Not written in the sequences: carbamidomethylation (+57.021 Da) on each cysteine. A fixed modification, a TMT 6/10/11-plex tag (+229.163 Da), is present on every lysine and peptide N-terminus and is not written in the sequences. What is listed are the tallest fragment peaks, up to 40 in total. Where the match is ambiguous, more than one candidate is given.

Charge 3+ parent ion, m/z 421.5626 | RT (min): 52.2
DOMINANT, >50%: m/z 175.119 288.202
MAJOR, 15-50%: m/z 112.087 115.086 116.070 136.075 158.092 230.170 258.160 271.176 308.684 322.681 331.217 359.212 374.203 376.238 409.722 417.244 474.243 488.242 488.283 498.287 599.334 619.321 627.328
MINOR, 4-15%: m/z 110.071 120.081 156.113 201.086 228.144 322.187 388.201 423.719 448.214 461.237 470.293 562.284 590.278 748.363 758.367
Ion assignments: 112.087 [R-NH3 immonium]; 158.092 [y1-NH3]; 175.119 [y1]; 201.086 [internal AE]; 230.170 [cleaved tag]; 258.160 [b2(2+)]; 271.176 [y2-NH3]; 288.202 [y2]; 322.681 [b3(2+)]; 331.217 [a1]; 359.212 [b1]; 388.201 [b4(2+)]; 417.244 [y3]; 423.719 [b5(2+)]; 488.242 [b6(2+)]; 488.283 [y4]; 498.287 [b2-NH3]; 619.321 [y5]; 627.328 [b3-NH3]; 748.363 [y6]; 758.367 [b4-NH3]
Proposed sequence: EREMAEIR (prob. 99%)
Elemental formula: C49[13C]4H92N15[15N]O17S | Calculated mass: 1261.6652 Da | Mass error: +0.6 ppm | Bond coverage: 7 of 7 | Neutral mass: 1261.666 Da | Residues the ladder does not order: none

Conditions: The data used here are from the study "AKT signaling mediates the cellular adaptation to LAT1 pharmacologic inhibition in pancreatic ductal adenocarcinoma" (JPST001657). The specimen is from Homo sapiens. Recorded for this sample: strain: MIA PaCa-2; material: cells. The protease used was trypsin. MS used: Q Exactive.